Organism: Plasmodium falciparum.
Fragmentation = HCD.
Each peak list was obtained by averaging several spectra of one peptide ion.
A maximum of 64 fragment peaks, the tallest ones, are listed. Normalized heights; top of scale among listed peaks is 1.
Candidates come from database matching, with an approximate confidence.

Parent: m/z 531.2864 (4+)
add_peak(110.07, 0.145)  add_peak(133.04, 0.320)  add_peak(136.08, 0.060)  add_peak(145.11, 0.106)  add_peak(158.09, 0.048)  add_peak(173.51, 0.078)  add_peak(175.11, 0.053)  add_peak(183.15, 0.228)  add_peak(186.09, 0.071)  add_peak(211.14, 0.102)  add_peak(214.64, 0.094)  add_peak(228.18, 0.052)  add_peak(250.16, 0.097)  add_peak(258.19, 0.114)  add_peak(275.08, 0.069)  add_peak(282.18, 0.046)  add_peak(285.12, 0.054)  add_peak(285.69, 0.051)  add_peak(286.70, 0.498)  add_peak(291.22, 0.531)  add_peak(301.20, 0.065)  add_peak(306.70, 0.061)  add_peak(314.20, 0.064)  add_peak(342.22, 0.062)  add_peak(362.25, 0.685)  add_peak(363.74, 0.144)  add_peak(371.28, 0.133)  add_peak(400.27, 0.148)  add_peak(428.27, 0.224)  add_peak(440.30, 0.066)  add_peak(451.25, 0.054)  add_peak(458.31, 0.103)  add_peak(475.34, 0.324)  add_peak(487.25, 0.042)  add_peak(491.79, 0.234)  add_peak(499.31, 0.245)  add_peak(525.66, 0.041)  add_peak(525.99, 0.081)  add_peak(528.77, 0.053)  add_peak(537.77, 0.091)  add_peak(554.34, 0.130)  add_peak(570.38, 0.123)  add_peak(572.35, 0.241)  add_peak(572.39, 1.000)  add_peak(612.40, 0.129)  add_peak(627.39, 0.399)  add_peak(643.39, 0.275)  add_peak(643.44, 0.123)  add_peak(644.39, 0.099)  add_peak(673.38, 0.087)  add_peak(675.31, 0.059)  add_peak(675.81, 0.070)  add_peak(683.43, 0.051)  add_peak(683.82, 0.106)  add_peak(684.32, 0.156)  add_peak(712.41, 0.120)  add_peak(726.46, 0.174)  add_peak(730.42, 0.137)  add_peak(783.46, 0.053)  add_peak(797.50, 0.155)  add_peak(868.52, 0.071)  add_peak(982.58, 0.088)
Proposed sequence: [iTRAQ4plex]-IISNASC[Carbamidomethyl]TTNC[Carbamidomethyl]LAPLAK[iTRAQ4plex] [99%]
Formula: C84[13C]6H156N24[15N]2O28S2 | Calculated monoisotopic mass: 2121.1166 Da | Explained intensity: 57% | Bond coverage: 10 of 16
Explained peaks:
y_1	291.22
y_2	362.25
y_3	475.34
y_4	572.39
y_4++	286.70
b_1	258.19
b_2	371.28
b_3	458.31
b_4	572.35
b_5	643.39
b_6	730.42
b_3-H2O	440.30
b_4-H2O	554.34
b_6-H2O	712.41
internal NA-CO	158.09
internal PL-CO	183.15
internal NA	186.09
internal PL	211.14
internal NC[Carbamidomethyl]	275.08
internal LAP	282.18
imm C(cam)	133.04
intact tag	145.11
b_5 isotope	644.39